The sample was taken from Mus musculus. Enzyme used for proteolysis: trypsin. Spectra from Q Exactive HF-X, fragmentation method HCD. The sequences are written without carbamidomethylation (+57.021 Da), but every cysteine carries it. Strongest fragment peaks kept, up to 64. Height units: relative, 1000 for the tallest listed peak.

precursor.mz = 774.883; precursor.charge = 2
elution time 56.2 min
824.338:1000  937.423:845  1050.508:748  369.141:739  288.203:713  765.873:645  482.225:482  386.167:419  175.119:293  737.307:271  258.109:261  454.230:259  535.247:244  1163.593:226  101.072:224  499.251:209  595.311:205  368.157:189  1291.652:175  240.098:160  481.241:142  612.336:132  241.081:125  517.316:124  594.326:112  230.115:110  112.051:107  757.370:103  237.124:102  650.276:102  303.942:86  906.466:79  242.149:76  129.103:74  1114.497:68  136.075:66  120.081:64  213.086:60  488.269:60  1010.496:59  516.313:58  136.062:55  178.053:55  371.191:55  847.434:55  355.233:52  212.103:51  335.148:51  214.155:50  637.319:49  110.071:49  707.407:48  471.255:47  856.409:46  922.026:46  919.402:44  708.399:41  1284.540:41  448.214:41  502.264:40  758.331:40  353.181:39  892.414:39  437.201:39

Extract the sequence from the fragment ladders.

The precursor is at m/z 774.883, its charge is 2+, and its neutral mass is 1547.751 Da.

y series, read from the C-terminus, starting from water plus a proton (19.018):
y1 175.119: +156.101 = R
y ion 448.214: +273.095 = a gap (could be C(+57.02) + L/I, or S + W, in either order)
y ion 535.247: +87.033 = S
y ion 650.276: +115.029 = D
y ion 737.307: +87.031 = S
y ion 824.338: +87.031 = S
y ion 937.423: +113.085 = L/I
y ion 1050.508: +113.085 = L/I
y ion 1163.593: +113.085 = L/I
y ion 1291.652: +128.059 = Q
Final y -> MH+: 257.11 = a gap (could be A + W, or E + Q, in either order)

b series, N-terminal end first, starting from the mass of a proton (1.007):
b2 258.109: +257.102 = a gap (could be A + W, or C(+57.02) + P, or E + Q, in either order)
b3 386.167: +128.058 = Q
b4 499.251: +113.084 = L/I
b5 612.336: +113.085 = L/I

Sequence with mass gaps: [gap 257.102]QLLLSSDS[gap 273.095]R. Each L may be isoleucine.

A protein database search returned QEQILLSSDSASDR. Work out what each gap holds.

QE accounts for the 257.102 gap (calc. 257.101).
ASD accounts for the 273.095 gap (calc. 273.096).
The peptide's calculated mass is 1547.743 Da.

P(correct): 99%
What each peak is:
- 101.072: a1
- 175.119: y1
- 214.155: internal QI-CO
- 230.115: a2
- 240.098: b2-H2O
- 241.081: b2-NH3
- 242.149: internal QI
- 258.109: b2
- 353.181: internal EQI-H2O
- 355.233: internal QIL
- 368.157: b3-H2O
- 369.141: b3-NH3
- 371.191: internal EQI
- 386.167: b3
- 448.214: y4
- 471.255: a4
- 481.241: b4-H2O
- 482.225: b4-NH3
- 499.251: b4
- 535.247: y5
- 594.326: b5-H2O
- 595.311: b5-NH3
- 612.336: b5
- 637.319: y12-H2O²⁺
- 650.276: y6
- 707.407: b6-H2O
- 708.399: b6-NH3
- 737.307: y7
- 765.873: precursor-H2O²⁺
- 824.338: y8
- 937.423: y9
- 1050.508: y10
- 1163.593: y11
- 1291.652: y12